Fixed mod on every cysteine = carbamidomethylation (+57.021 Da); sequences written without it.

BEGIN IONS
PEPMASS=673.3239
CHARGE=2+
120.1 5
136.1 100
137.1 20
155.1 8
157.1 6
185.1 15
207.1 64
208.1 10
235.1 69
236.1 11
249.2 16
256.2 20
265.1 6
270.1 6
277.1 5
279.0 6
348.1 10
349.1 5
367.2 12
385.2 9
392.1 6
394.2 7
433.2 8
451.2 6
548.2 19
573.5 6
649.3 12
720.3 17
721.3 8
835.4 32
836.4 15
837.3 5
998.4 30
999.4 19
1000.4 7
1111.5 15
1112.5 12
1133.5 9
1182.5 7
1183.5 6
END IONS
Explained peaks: 155.1 (y1); 256.2 (y2); 385.2 (y3); 548.2 (y4); 649.3 (y5); 720.3 (y6); 835.4 (y7); 998.4 (y8); 1111.5 (y9); 1182.5 (y10); 235.1 (b2); 348.1 (b3); 367.2 (y3-H2O); 207.1 (a2); 721.3 (y6 isotope); 836.4 (y7 isotope); 999.4 (y8 isotope); 1112.5 (y9 isotope); 1183.5 (y10 isotope)
ID: YALYDATYETK[+8.0142] [very high]
Molecular formula: C56[13C]6H88N10[15N]2O21
Mass error: +0.3 ppm
Explained intensity: 59%
Stretches of unproven order: none

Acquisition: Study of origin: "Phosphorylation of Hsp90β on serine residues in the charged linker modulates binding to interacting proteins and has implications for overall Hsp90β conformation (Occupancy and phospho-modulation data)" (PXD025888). Species sampled: Homo sapiens. Acquisition was done on Orbitrap Fusion. MS2 resolution: low (0.5 m/z tolerance).